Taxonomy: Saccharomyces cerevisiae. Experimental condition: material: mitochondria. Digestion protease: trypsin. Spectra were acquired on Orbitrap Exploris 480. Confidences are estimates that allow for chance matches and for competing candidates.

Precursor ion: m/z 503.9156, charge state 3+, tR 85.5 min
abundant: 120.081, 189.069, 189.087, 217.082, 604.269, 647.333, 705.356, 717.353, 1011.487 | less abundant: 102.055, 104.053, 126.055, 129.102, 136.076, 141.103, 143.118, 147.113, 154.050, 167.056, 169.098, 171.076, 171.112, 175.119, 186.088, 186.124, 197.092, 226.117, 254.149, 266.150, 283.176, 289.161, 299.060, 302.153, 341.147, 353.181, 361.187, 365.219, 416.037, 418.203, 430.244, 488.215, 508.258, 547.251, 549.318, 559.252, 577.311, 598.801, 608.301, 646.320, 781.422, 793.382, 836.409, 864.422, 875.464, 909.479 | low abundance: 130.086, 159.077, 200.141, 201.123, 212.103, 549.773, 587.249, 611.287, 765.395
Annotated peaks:
175.119,y1
289.161,y2
418.203,y3
547.251,y4
604.269,y5
717.353,y6
864.422,y7
1011.487,y8
598.801,y9++
647.333,y10++
217.082,b2
646.320,b5
793.382,b6
611.287,b10++
587.249,y5-NH3
189.087,a2
765.395,a6
143.118,int LG-CO
171.112,int LG
283.176,int PK[Carbamidomethyl]
430.244,int PK[Carbamidomethyl]F
577.311,int PK[Carbamidomethyl]FF
102.055,Imm-E
120.081,Imm-F
Match: SEPK[Carbamidomethyl]FFLGEENR (strong)
Modified residues: carbamidomethylation on K4 | Chemical formula: C67H100N18O22 | Theoretical neutral mass: 1508.7260 Da | Precursor mass error: -0.7 ppm | Explained intensity: 48% | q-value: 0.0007 | Species: Saccharomyces cerevisiae | Measured neutral mass: 1508.725 Da | Order not shown by the fragments: S1-E2